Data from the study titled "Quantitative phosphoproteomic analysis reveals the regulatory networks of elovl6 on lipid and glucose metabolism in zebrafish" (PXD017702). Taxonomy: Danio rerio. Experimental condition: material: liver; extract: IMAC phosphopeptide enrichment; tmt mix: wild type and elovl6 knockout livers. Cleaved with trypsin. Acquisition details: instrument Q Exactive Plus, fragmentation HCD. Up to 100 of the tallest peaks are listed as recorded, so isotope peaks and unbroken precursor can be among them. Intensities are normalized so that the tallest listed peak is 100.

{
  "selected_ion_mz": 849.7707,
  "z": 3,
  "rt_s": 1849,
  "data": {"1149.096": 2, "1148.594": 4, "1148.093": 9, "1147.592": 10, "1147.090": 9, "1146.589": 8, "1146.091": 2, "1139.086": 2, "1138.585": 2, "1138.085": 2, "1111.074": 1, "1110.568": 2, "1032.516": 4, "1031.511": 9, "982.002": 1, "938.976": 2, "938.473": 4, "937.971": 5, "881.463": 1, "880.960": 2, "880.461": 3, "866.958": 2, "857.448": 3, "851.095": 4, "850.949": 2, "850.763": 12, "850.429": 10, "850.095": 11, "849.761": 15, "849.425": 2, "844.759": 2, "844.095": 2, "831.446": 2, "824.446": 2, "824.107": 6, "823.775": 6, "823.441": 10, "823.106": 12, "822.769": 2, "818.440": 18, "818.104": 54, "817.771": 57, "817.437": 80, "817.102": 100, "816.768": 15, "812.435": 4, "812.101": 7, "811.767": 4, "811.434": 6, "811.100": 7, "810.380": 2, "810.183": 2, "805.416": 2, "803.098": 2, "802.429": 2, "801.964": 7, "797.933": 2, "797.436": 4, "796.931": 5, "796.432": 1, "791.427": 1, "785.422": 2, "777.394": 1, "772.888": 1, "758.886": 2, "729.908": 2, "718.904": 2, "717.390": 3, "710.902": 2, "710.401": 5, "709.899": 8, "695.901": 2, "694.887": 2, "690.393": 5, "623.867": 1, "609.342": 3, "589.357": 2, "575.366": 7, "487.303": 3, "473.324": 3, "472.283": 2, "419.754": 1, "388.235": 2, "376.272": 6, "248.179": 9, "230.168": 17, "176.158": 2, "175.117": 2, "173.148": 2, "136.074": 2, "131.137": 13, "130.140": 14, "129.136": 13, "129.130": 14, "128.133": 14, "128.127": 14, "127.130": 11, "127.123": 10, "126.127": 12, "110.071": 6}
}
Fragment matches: 376.272 = y1 +K(tmt), 575.366 = y3 +AQ, 690.393 = y4 +D, 805.416 = y5 +D, 1031.511 = y7 +PE, 694.887 = y8^2+ +K(tmt), 796.931 = y10^2+ +GF, 388.235 = b2 +(tmt)-GT, 487.303 = b3 +V, 717.390 = b5 +TE, 758.886 = b10^2+, 831.446 = y11-H3PO4^2+, 866.958 = y12-H3PO4^2+, 982.002 = y14-H3PO4^2+, 857.448 = b7-H3PO4, 709.899 = b10-H3PO4^2+, 880.461 = b13-H3PO4^2+, 937.971 = b14-H3PO4^2+, 817.102 = precursor-H3PO4^3+, 849.761 = precursor^3+, 230.168 = whole tag, 126.127 = reporter ion, 127.123 = reporter ion, 127.130 = reporter ion, 128.127 = reporter ion, 128.133 = reporter ion, 129.130 = reporter ion, 129.136 = reporter ion, 130.140 = reporter ion, 131.137 = reporter ion, 710.401 = b10-H3PO4^2+ iso1, 710.902 = b10-H3PO4^2+ iso2, 797.436 = y10^2+ iso1, 797.933 = y10^2+ iso2, 817.437 = precursor-H3PO4^3+ iso1, 817.771 = precursor-H3PO4^3+ iso2, 818.104 = precursor-H3PO4^3+ iso3, 850.095 = precursor^3+ iso1, 850.429 = precursor^3+ iso2, 850.763 = precursor^3+ iso3, 880.960 = b13-H3PO4^2+ iso1, 881.463 = b13-H3PO4^2+ iso2, 938.473 = b14-H3PO4^2+ iso1, 938.976 = b14-H3PO4^2+ iso2, 1032.516 = y7 iso1
Potential peptides:
- (tmt)-GTVTEAS(ph)GFK(tmt)PEDDAQK(tmt)	very strong
Molecular formula: C99[13C]12H179N23[15N]3O39P
Calculated mass: 2546.2874 Da
Precursor mass error: +1.1 ppm
Protein: Annexin A4 isoform X1 (anxa4, A0AC58GJ28)
Residues: 8-24
Protein's organism: Danio rerio